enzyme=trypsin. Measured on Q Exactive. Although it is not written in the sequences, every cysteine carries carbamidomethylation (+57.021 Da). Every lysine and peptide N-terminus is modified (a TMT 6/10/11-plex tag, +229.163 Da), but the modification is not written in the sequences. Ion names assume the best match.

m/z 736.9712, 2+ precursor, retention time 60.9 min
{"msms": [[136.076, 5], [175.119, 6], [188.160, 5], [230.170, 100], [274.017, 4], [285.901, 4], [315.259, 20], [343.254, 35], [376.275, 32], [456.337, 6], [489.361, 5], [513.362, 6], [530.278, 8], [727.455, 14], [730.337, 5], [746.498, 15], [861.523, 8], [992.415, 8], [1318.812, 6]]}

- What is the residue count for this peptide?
  10 residues long.

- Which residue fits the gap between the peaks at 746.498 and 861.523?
  The step is 115.025; aspartate (D) has residue mass 115.027 and matches it.

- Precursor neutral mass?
  1471.928 Da, calculated as (m/z − 1.00728) × 2.

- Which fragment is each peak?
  {"y1 +K": 376.28, "y2 +L": 489.36, "y5 +GTV": 746.50, "y6 +D": 861.52, "b1 +L": 343.25, "b2 +L": 456.34, "b3 +G": 513.36, "b5 +VD": 727.46, "a1": 315.26, "intact tag": 230.17}

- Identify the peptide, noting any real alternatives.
    LLGVDGTVLK (confidence 0.99)